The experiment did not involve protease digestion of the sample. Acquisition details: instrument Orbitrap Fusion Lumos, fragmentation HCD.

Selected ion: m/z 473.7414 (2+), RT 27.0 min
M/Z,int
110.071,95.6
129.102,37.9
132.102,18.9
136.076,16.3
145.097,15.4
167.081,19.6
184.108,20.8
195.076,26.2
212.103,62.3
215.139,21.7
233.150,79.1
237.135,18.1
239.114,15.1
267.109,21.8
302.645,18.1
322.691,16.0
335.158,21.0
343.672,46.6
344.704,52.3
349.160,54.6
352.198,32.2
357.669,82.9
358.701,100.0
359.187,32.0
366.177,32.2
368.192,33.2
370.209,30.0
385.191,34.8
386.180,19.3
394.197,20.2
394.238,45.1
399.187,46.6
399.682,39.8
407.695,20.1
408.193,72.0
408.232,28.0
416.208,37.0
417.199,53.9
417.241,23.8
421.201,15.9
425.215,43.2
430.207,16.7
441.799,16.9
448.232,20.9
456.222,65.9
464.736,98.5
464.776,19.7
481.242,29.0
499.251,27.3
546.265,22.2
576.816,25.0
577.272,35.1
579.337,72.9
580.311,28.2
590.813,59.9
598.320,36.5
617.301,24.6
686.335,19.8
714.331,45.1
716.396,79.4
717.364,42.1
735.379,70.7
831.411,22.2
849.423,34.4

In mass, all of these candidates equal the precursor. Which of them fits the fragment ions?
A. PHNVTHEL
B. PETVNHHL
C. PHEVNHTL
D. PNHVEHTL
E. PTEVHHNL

PNHVEHTL, listed as D.

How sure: 0.99
Explained peaks: [(132.102, "y1"), (233.150, "y2"), (370.209, "y3"), (499.251, "y4"), (598.320, "y5"), (735.379, "y6"), (368.192, "y6++"), (849.423, "y7"), (425.215, "y7++"), (212.103, "b2"), (349.160, "b3"), (448.232, "b4"), (577.272, "b5"), (714.331, "b6"), (357.669, "b6++"), (408.193, "b7++"), (215.139, "y2-H2O"), (352.198, "y3-H2O"), (481.242, "y4-H2O"), (580.311, "y5-H2O"), (717.364, "y6-H2O"), (359.187, "y6-H2O++"), (831.411, "y7-H2O"), (416.208, "y7-H2O++"), (195.076, "b2-NH3"), (399.187, "b7-H2O++"), (399.682, "b7-NH3++"), (184.108, "a2"), (686.335, "a6"), (464.736, "precursor-H2O++"), (237.135, "int(HV)"), (239.114, "int(HT)"), (267.109, "int(EH)"), (366.177, "int(HVE)"), (110.071, "H immonium")]